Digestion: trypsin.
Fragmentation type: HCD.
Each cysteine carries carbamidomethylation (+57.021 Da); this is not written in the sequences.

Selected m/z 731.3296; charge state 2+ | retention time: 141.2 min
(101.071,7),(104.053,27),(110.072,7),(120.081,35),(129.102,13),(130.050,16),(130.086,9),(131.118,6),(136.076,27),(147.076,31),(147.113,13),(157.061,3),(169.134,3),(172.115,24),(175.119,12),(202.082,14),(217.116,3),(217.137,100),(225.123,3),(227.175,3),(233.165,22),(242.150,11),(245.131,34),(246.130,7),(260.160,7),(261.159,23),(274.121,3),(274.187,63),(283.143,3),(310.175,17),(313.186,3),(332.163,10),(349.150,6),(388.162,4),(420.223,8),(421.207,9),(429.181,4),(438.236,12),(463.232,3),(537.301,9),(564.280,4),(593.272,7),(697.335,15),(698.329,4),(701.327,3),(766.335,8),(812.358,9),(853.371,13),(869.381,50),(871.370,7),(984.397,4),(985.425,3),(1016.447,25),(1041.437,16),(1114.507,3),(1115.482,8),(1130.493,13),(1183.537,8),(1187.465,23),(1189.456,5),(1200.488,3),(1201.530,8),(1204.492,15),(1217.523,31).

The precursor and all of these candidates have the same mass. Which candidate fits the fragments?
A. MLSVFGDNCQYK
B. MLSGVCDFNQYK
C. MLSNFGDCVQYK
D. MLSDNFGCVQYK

C, sequence MLSNFGDCVQYK. Matching the b and y ions to the spectrum gives 7 for A, 7 for B, 13 for C and 9 for D.

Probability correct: 0.99
Identified fragments:
217.137: a2+
869.381: y7+
120.081: imm. F
245.131: b2+
1217.523: y10+
104.053: imm. M
136.076: imm. Y
1016.447: y8+
310.175: y2+
697.335: y5+
202.082: internal SN
1130.493: y9+
129.102: y1-H2O+
147.113: y1+
438.236: y3+
332.163: b3+
537.301: y4+
421.207: y3-NH3+
130.086: y1-NH3+
812.358: y6+
420.223: y3-H2O+
101.071: imm. Q
593.272: b5+
349.150: internal SNF
429.181: b4-NH3+
388.162: internal CVQ
1200.488: y10-NH3+